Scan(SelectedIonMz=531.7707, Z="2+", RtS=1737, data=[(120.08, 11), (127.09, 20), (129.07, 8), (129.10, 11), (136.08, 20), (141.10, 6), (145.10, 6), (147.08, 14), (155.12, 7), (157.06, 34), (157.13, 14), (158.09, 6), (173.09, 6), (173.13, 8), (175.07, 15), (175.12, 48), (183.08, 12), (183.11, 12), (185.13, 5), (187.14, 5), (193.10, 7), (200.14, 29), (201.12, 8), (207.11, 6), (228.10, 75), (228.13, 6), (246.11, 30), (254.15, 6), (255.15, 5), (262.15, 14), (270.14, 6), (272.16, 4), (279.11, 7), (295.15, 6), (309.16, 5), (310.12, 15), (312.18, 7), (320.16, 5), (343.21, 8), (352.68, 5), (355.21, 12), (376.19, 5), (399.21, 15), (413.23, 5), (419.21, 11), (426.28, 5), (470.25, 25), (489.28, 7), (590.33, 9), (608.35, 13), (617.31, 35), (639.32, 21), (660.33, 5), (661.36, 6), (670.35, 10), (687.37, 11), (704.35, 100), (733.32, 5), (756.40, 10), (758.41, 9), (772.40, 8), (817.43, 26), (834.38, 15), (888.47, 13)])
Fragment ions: {"y1": 175.12, "y2": 312.18, "y3": 399.21, "y4": 470.25, "y5": 617.31, "y5++": 309.16, "y6": 704.35, "y6++": 352.68, "y7": 817.43, "y8": 888.47, "b2": 175.07, "b3": 246.11, "y1-NH3": 158.09, "y2-NH3": 295.15, "b2-H2O": 157.06, "b3-H2O": 228.10, "a2": 147.08, "int. AL-CO": 157.13, "int. LS-CO": 173.13, "int. LS-H2O": 183.11, "int. AL": 185.13, "int. LS": 201.12, "imm(F)": 120.08}
Suggested sequence: SSALSFASHR - 0.99
Mods: none | Formula: C45H71N15O15 | Calculated monoisotopic mass: 1061.5254 Da | Cleavages seen: 8 of 9 | Protein match: guanylate cyclase (PTSG_01941, F2TZE3) | Residues: 333-342 | Species: Salpingoeca rosetta | Neutral mass: 1061.527 Da | Order taken from the database: none

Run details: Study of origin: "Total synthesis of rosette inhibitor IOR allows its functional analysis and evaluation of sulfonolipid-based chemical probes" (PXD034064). Photoaffinity probe (7.5 µM) labelling with UV crosslinking, then click chemistry to biotin-TAMRA. Streptavidin enrichment with on-bead trypsin/Lys-C digestion, or in-gel digestion. Nano-LC on a 50 cm C18 column, DDA on Q Exactive Plus/HF. The protease here was trypsin.